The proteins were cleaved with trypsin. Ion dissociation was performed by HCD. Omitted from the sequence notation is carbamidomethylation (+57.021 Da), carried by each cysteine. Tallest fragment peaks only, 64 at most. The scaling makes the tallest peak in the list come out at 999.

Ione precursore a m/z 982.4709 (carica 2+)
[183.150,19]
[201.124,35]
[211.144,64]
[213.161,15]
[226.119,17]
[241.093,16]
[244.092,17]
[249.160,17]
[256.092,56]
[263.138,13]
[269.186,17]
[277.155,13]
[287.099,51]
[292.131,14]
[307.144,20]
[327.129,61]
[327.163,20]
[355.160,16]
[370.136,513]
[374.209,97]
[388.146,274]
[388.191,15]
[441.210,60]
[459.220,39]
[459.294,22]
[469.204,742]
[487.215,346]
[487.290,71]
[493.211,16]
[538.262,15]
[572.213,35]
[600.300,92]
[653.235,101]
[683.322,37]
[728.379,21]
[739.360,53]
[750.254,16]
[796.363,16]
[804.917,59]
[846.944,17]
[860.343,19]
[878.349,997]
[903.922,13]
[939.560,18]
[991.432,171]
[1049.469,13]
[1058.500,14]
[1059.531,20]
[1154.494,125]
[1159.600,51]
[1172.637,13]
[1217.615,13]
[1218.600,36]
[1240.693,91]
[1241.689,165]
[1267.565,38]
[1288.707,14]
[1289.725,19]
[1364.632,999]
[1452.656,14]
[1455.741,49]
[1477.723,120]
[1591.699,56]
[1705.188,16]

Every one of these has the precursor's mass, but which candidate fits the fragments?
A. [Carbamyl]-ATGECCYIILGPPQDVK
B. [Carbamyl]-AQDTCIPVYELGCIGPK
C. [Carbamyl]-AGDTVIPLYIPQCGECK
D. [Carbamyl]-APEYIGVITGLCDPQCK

Answer: C ([Carbamyl]-AGDTVIPLYIPQCGECK). Matches (b and y ions) = 0 for A, 0 for B, 14 for C and 1 for D.

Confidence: high
Ion assignments:
- internal-IP-CO, 183.150
- internal-TV, 201.124
- internal-IP, 211.144
- internal-VI, 213.161
- internal-PQ, 226.119
- internal-LY-CO, 249.160
- internal-LY, 277.155
- b3, 287.099
- y2, 307.144
- b4-H2O, 370.136
- internal-PLY, 374.209
- b4, 388.146
- a5, 459.220
- b5-H2O, 469.204
- b5, 487.215
- internal-IPLY, 487.290
- y4, 493.211
- internal-PQCGE, 572.213
- b6, 600.300
- y5, 653.235
- y12++, 739.360
- y7-H2O, 860.343
- y7, 878.349
- y8, 991.432
- y9, 1154.494
- y10, 1267.565
- y11, 1364.632
- y12, 1477.723